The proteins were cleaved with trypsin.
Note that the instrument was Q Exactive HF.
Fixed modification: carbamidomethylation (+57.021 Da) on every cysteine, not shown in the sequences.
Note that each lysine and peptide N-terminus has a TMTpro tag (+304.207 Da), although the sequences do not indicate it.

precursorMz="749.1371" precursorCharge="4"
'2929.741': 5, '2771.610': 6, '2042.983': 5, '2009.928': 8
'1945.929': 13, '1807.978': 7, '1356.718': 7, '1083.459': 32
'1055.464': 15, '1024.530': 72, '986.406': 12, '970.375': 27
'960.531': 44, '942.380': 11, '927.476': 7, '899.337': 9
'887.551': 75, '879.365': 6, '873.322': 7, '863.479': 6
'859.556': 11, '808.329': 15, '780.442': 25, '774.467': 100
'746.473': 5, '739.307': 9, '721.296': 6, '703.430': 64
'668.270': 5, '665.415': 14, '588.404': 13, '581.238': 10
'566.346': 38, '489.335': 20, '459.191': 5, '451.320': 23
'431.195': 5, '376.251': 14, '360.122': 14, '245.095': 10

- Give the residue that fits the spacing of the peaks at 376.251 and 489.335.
  Spacing 113.084 -> leucine or isoleucine (L/I), residue mass 113.084.

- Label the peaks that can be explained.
  245.095 internal PM[Oxidation] | 360.122 internal PM[Oxidation]D | 376.251 b(1) | 451.320 y(1) | 459.191 internal PM[Oxidation]DV | 489.335 b(2) | 566.346 y(2) | 581.238 internal PPPCE | 588.404 b(3) | 665.415 y(3) | 668.270 internal PPPCES | 703.430 b(4) | 746.473 a(5) | 774.467 b(5) | 780.442 y(4) | 859.556 a(6) | 863.479 y(5)-CH4SO | 887.551 b(6) | 927.476 y(5) | 960.531 y(6)-CH4SO | 1024.530 y(6) | 1945.929 y(15)-CH4SO | 2009.928 y(15) | 2042.983 y(16)-CH4SO

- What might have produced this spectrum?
    AIVDALPPPCESACALPM[Oxidation]DVDK - 99%

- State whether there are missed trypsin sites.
  There are none.

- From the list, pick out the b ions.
  b1, b2, b3, b4, b5 and b6.

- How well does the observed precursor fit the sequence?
  From the calculated m/z, 749.1374, an error of -0.4 ppm follows.